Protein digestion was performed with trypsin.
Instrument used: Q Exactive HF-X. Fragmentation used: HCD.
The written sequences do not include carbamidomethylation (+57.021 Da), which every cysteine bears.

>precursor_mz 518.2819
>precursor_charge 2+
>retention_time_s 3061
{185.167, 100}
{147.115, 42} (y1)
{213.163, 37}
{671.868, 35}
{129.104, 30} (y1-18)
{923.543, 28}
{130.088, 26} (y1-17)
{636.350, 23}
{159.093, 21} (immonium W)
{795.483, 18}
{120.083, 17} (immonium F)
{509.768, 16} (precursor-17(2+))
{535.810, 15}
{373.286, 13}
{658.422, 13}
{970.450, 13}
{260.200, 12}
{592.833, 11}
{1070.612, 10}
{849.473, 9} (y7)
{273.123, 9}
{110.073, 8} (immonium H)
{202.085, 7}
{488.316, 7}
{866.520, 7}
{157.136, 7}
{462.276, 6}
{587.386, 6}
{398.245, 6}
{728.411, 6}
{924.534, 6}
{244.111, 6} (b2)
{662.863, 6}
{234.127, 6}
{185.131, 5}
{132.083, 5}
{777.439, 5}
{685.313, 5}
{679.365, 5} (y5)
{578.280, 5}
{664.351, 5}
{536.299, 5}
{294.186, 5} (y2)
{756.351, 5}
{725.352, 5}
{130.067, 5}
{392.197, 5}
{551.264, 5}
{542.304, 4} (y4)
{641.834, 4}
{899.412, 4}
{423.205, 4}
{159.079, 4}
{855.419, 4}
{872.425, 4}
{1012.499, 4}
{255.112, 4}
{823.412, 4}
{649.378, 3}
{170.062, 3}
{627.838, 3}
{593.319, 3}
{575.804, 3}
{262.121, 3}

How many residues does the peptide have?
8 residues long.

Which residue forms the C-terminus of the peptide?
Lysine [K].

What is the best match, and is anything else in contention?
WGLHTFFK (prob. 0.99)

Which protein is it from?
Lipid II isoglutaminyl synthase (glutamine-hydrolyzing) subunit MurT (murT, A0A5F0MXP9, Carnobacterium divergens), residues 17 to 24 (shared; other genes: 1).